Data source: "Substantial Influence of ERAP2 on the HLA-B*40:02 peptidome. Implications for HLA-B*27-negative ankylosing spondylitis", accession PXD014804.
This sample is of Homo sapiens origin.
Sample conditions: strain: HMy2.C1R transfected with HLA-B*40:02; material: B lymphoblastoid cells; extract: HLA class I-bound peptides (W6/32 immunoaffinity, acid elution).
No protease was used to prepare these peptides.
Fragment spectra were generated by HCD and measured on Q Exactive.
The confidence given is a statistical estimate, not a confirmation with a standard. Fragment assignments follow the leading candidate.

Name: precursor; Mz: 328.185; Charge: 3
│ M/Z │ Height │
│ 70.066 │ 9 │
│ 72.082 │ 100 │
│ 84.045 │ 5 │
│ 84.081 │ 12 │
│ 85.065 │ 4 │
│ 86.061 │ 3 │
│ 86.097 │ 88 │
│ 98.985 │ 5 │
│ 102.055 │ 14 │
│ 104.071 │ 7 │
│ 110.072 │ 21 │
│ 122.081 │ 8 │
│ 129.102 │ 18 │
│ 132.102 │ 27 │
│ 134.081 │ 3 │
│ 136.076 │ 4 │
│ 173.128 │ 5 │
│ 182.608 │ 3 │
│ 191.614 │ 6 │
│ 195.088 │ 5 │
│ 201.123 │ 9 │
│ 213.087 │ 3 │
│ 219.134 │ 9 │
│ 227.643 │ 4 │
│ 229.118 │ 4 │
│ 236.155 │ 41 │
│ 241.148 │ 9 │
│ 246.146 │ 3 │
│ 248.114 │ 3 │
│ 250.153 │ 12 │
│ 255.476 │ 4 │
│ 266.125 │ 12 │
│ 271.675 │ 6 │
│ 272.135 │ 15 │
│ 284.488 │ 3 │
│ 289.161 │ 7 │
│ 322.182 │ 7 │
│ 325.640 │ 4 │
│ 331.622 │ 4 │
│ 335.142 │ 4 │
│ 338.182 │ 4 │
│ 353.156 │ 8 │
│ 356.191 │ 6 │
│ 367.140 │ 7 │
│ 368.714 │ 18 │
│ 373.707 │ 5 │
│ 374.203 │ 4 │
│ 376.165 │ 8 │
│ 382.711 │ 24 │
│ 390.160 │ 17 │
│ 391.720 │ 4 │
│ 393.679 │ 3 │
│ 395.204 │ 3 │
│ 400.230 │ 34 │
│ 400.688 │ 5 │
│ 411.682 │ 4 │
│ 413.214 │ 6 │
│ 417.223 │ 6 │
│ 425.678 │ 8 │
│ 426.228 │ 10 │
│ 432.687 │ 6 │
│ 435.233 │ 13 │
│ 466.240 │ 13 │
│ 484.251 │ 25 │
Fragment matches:
132.102	y1 +L
219.134	y2 +S
356.191	y3 +H
413.214	y4 +G
484.251	y5 +A
272.135	b2 +RD
400.230	b3 +K
250.153	b4(2+) +V
382.711	b7(2+) +AGH
426.228	b8(2+) +S
201.123	y2-18
338.182	y3-18
395.204	y4-18
466.240	y5-18
191.614	b3-18(2+)
241.148	b4-18(2+)
373.707	b7-18(2+)
417.223	b8-18(2+)
322.182	p-18(3+)
195.088	internal-GH
266.125	internal-AGH
353.156	internal-AGHS
72.082	imm V
84.081	imm K-17
86.097	imm L/I
110.072	imm H
Putative peptide: RDKVAGHSL, probability 99%
Modified residues: none; Molecular formula: C41H71N15O13; Intensity explained: 64%; Species: Homo sapiens; Precursor neutral mass: 981.533 Da